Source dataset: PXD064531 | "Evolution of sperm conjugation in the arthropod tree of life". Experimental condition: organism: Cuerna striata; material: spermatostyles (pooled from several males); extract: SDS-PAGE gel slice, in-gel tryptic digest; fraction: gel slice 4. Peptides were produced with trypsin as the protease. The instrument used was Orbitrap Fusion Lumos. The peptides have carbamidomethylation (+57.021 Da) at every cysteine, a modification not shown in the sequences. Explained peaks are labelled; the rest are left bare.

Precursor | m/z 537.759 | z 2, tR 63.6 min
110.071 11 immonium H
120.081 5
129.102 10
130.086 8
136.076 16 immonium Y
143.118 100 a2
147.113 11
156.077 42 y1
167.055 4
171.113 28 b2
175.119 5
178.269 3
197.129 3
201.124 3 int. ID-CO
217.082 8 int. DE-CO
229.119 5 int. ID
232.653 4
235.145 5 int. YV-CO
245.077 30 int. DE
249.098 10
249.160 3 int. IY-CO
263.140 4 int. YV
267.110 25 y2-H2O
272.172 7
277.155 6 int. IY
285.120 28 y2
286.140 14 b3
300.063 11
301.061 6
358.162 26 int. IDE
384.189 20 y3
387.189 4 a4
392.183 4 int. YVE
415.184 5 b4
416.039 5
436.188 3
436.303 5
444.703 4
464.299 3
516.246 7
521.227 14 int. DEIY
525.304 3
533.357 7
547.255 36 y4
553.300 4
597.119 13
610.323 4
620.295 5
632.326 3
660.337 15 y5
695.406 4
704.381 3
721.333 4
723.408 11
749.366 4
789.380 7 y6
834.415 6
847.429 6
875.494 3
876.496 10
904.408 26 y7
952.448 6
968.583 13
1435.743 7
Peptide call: GIDEIYVEH
Chance of being right: 99%
PTMs: none; Elemental formula: C48H71N11O17; Monoisotopic mass: 1073.5029 Da; Share of listed intensity explained: 68%; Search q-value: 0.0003; Peptide ends: one end was not made by the enzyme